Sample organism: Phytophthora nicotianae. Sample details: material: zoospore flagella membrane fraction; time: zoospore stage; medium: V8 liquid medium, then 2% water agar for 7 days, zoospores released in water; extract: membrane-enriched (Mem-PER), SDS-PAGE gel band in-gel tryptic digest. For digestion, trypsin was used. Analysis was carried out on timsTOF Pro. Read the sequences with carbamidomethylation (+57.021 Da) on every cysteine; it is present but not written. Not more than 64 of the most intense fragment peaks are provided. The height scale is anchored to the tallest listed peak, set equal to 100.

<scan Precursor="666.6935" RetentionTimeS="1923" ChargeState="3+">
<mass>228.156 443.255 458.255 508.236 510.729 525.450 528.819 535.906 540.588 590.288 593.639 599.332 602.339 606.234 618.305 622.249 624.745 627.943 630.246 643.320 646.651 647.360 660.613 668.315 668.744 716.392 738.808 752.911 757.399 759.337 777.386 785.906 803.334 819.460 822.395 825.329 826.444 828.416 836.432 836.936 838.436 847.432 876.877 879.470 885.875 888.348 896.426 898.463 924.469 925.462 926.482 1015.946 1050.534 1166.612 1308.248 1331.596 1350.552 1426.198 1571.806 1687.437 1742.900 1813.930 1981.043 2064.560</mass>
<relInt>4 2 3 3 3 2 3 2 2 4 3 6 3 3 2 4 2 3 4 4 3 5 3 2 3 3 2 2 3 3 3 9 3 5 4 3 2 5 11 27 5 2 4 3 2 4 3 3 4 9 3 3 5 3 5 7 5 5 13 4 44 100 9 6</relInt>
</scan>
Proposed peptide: unknown